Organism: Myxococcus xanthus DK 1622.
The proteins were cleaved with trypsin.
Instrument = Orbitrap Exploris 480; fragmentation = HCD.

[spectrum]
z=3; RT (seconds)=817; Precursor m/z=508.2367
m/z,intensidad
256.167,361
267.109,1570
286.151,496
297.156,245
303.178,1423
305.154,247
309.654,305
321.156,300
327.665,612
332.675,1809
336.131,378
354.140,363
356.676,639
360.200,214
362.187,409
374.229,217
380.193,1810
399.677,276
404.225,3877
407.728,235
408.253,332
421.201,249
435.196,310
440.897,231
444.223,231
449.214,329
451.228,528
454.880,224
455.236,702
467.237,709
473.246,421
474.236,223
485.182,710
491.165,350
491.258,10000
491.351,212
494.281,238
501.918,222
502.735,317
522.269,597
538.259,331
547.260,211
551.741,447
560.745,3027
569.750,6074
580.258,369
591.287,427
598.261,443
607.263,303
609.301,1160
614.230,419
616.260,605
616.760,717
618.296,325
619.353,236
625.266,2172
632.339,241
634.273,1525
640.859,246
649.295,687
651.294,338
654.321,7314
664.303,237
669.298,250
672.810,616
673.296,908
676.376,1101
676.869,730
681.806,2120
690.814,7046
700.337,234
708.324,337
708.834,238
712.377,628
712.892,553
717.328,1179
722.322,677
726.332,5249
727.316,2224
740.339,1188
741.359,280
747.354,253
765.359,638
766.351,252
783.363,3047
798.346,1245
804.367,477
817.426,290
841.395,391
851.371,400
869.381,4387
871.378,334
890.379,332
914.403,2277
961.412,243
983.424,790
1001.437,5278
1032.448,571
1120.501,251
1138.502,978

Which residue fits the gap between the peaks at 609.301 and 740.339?
Measured gap 131.038 versus residue mass 131.040: a match to methionine (M).

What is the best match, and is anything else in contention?
AALEHSMEYSTQR
Confidence: 99%
Other candidates: none close

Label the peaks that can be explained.
- 256.167: b3
- 267.109: int EH
- 286.151: y2-NH3
- 303.178: y2
- 305.154: b6 2+
- 327.665: y5 2+
- 336.131: int EHS-H2O
- 354.140: int EHS
- 380.193: int LEH
- 404.225: y3
- 435.196: b8 2+
- 451.228: int ALEH
- 473.246: y4-H2O
- 474.236: y4-NH3
- 485.182: int EHSM
- 491.258: y4
- 522.269: b5
- 560.745: y9-H2O 2+
- 569.750: y9 2+
- 591.287: b6-H2O
- 609.301: b6
- 625.266: y10-H2O 2+
- 634.273: y10 2+
- 654.321: y5
- 681.806: y11-H2O 2+
- 690.814: y11 2+
- 717.328: y12-H2O 2+
- 722.322: b7-H2O
- 726.332: y12 2+
- 740.339: b7
- 765.359: y6-H2O
- 783.363: y6
- 851.371: b8-H2O
- 869.381: b8
- 914.403: y7
- 983.424: y8-H2O
- 1001.437: y8
- 1032.448: b9
- 1138.502: y9

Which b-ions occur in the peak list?
b3, b5, b6, b7, b8 and b9.

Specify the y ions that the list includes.
y2, y3, y4, y5, y6, y7, y8, y9, y10, y11 and y12.

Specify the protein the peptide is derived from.
Acyl-CoA dehydrogenase (MXAN_5921, Q1CZW5), residues 272 to 284.